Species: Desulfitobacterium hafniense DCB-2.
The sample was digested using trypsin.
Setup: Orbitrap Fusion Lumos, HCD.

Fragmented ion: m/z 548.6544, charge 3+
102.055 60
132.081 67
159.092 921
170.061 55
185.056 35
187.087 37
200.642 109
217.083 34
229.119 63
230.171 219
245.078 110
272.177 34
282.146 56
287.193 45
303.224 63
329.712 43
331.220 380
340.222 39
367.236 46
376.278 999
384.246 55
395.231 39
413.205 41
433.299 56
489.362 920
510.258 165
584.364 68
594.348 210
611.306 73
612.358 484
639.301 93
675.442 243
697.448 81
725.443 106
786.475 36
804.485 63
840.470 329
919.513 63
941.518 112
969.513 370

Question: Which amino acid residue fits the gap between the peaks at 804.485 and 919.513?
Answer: A difference of 115.028 is observed; it matches aspartate (D), residue mass 115.027.

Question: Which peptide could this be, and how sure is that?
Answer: {"[TMT6plex]-TPPSIDEWLK[TMT6plex]": "almost certain"}

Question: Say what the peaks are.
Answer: [(376.278, "y1"), (489.362, "y2"), (675.442, "y3"), (804.485, "y4"), (919.513, "y5"), (331.220, "b1"), (612.358, "b4"), (725.443, "b5"), (840.470, "b6"), (969.513, "b7"), (329.712, "y3-NH3^2"), (786.475, "y4-H2O"), (594.348, "b4-H2O"), (303.224, "a1"), (584.364, "a4"), (697.448, "a5"), (941.518, "a7"), (217.083, "int(DE-CO)"), (229.119, "int(ID)"), (245.078, "int(DE)"), (282.146, "int(PPS)"), (395.231, "int(PPSI)"), (413.205, "int(PSID)"), (510.258, "int(PPSID)"), (639.301, "int(PPSIDE)"), (102.055, "E immonium"), (159.092, "W immonium"), (230.171, "intact tag")]

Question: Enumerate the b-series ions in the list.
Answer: b1, b4, b5, b6 and b7.

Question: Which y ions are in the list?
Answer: y1, y2, y3, y4 and y5.

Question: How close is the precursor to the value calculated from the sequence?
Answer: From the calculated m/z, 548.6518, an error of +4.7 ppm follows.

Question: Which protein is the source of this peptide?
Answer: Molybdopterin converting factor, subunit 2 (Dhaf_0984, B8FYF7), residues 9 to 18.